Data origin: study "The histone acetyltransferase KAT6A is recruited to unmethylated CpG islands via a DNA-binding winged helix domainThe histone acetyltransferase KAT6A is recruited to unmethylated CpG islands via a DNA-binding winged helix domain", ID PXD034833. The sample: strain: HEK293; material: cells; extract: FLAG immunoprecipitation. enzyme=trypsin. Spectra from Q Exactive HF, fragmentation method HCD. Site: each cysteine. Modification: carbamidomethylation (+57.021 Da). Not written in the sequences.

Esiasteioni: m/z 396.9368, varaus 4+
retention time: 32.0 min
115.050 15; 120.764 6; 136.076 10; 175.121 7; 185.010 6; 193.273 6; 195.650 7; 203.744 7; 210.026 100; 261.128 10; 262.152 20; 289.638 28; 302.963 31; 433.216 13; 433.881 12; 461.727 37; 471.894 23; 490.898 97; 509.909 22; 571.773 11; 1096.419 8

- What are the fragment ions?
  175.121 y1 +R, 262.152 y2 +S, 433.216 y7 2+, 461.727 y8 2+ +G, 571.773 y10 2+ +GY, 471.894 y12 3+ +DR, 490.898 y13 3+ +G, 509.909 y14 3+ +G, 115.050 b2 +GG, 136.076 immonium Y

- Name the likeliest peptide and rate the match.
    GGGDRGYGGNRFESR - confident

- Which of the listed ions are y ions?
  y1, y2, y7, y8, y10, y12, y13 and y14.

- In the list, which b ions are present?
  b2.

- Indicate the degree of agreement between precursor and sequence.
  Expected m/z 396.9370; deviation -0.5 ppm.